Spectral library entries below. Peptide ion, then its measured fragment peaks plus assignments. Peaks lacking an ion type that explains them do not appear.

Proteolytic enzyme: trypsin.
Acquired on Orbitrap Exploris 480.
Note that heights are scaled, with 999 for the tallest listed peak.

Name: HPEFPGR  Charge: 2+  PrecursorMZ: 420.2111
<110.071, 929> = Imm-H
<112.087, 30> = Imm-R-NH3
<158.092, 44> = y1-NH3
<175.119, 204> = y1
<235.119, 100> = b2
<312.167, 136> = y3-NH3
<329.193, 120> = y3
<346.150, 130> = b3-H2O
<374.171, 30> = internal PEF
<459.235, 31> = y4-NH3
<476.261, 383> = y4
<493.219, 21> = b4-H2O
<587.291, 46> = y5-H2O
<605.304, 275> = y5
<647.292, 18> = b6-H2O
<702.356, 999> = y6
Confidence: confident, 99%

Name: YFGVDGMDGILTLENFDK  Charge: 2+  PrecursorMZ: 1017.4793
<120.081, 235> = Imm-F
<129.102, 159> = y1-H2O
<136.076, 475> = Imm-Y
<147.113, 72> = y1
<157.097, 45> = internal GV
<205.097, 58> = internal FG
<262.140, 128> = y2
<272.125, 72> = internal GVD
<283.144, 895> = a2
<304.096, 53> = internal DGM
<304.166, 43> = internal FGV
<311.139, 530> = b2
<368.160, 856> = b3
<377.145, 34> = internal NFD
<409.208, 145> = y3
<419.123, 60> = internal DGMD
<419.192, 140> = internal FGVD
<439.234, 240> = a4
<467.228, 40> = b4
<506.224, 63> = y4-NH3
<523.251, 426> = y4
<564.243, 35> = b5-H2O
<582.255, 88> = b5
<634.284, 69> = y5-H2O
<635.272, 41> = y5-NH3
<652.293, 450> = y5
<748.350, 43> = y6-NH3
<765.377, 417> = y6
<849.404, 58> = y7-NH3
<866.424, 777> = y7
<961.501, 45> = y8-H2O
<962.490, 73> = y8-NH3
<979.509, 999> = y8
<1037.441, 59> = b10-H2O
<1092.593, 162> = y9
<1149.614, 768> = y10
<1247.623, 61> = y11-NH3
<1264.641, 797> = y11
<1395.680, 196> = y12
<1434.689, 46> = y13-H2O
<1452.703, 632> = y13
<1549.712, 81> = y14-H2O
<1567.729, 802> = y14
<1666.798, 45> = y15
<1723.816, 316> = y16
Confidence: confident, 99%

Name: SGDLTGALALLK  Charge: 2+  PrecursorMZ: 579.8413
<117.066, 59> = a2
<129.102, 86> = y1-H2O
<130.086, 47> = y1-NH3
<145.061, 197> = b2
<147.113, 160> = y1
<185.129, 26> = internal AL
<187.144, 32> = internal LT-CO
<215.139, 57> = internal LT
<230.114, 34> = internal TGA
<242.150, 50> = internal GAL
<260.088, 890> = b3
<260.197, 167> = y2
<286.140, 37> = internal GDL
<298.212, 29> = internal LAL
<313.187, 134> = internal GALA
<343.197, 38> = internal LTGA
<345.177, 92> = a4
<373.172, 45> = b4
<373.281, 136> = y3
<444.318, 149> = y4
<456.209, 38> = b5-H2O
<474.219, 48> = b5
<527.319, 183> = y11-H2O++
<557.402, 113> = y5
<584.267, 28> = b7-H2O
<628.439, 98> = y6
<685.460, 777> = y7
<768.496, 31> = y8-H2O
<786.507, 999> = y8
<881.475, 29> = b10-H2O
<881.582, 51> = y9-H2O
<899.591, 204> = y9
<1014.616, 66> = y10
Confidence: confident, 99%